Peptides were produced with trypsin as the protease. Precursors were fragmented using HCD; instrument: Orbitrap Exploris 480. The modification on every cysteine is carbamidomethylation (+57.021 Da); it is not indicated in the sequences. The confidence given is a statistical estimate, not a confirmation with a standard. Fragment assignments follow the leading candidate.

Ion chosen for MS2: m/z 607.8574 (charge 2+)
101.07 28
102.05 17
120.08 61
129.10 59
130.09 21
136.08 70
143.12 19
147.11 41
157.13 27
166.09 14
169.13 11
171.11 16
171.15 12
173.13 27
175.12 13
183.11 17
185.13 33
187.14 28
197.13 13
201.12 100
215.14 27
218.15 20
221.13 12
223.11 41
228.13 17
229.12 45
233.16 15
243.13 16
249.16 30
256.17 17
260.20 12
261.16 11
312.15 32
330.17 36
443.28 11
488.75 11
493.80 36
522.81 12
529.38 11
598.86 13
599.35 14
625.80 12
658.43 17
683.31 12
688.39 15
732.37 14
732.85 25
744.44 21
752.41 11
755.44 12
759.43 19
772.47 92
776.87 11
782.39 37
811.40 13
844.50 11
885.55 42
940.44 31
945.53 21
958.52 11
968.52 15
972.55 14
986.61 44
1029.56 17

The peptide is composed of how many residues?
It contains 10 residues.

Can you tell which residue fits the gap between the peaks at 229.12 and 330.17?
The separation is 101.05, consistent with threonine (T) at residue mass 101.05.

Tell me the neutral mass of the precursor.
The value is 1213.700 Da, the product of (m/z − 1.00728) and 2.

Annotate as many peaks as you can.
147.11 [y1], 529.38 [y4], 658.43 [y5], 772.47 [y6], 885.55 [y7], 443.28 [y7 2+], 986.61 [y8], 493.80 [y8 2+], 229.12 [b2], 330.17 [b3], 129.10 [y1-H2O], 130.09 [y1-NH3], 755.44 [y6-NH3], 312.15 [b3-H2O], 782.39 [b7-NH3], 201.12 [a2], 598.86 [p-H2O 2+], 599.35 [p-NH3 2+], 102.05 [imm E]

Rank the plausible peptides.
DLTINEILRK, secure